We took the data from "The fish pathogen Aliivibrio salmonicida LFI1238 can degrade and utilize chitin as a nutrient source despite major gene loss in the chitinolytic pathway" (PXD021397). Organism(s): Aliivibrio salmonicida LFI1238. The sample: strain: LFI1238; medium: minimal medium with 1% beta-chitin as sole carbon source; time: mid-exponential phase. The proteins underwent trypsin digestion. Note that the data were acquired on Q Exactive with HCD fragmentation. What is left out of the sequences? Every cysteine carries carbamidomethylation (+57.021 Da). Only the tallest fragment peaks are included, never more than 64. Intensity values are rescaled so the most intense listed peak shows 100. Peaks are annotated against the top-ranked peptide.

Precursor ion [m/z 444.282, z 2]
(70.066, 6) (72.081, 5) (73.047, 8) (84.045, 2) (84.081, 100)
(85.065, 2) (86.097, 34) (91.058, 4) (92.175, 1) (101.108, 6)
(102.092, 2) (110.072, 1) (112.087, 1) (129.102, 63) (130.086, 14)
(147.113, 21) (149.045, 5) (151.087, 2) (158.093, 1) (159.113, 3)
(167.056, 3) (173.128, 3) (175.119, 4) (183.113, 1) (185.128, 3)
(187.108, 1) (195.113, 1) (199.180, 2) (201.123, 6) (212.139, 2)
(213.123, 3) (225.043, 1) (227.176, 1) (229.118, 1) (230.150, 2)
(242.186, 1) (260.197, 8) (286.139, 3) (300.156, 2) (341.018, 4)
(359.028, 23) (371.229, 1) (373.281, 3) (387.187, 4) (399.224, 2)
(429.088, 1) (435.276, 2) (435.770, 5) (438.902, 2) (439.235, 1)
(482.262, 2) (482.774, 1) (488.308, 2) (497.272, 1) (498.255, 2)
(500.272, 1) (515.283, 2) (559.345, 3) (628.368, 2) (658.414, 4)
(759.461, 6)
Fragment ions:
  147.113 y1+ +K
  260.197 y2+ +L
  373.281 y3+ +I
  488.308 y4+ +D
  559.345 y5+ +A
  658.414 y6+ +V
  759.461 y7+ +T
  230.150 b2+ +KT
  515.283 b5+ +VAD
  628.368 b6+ +I
  371.229 b7++ +L
  129.102 y1-H2O+
  130.086 y1-NH3+
  242.186 y2-H2O+
  212.139 b2-H2O+
  213.123 b2-NH3+
  497.272 b5-H2O+
  498.255 b5-NH3+
  101.108 a1+
  435.276 parent-H2O++
  435.770 parent-NH3++
  286.139 VAD internal
  300.156 ADI internal
  387.187 TVAD internal
  399.224 VADI internal
  72.081 imm. V
  84.081 imm. K-NH3
  86.097 imm. L/I
What it could be:
1. KTVADILK, 0.99
PTMs: none; Formula: C40H74N10O12; Monoisotopic mass: 886.5488 Da; Share of listed intensity explained: 74%; Protein: Elongation factor Ts (tsf, B6EK56); Location: 239-246; Stretches of unproven order: none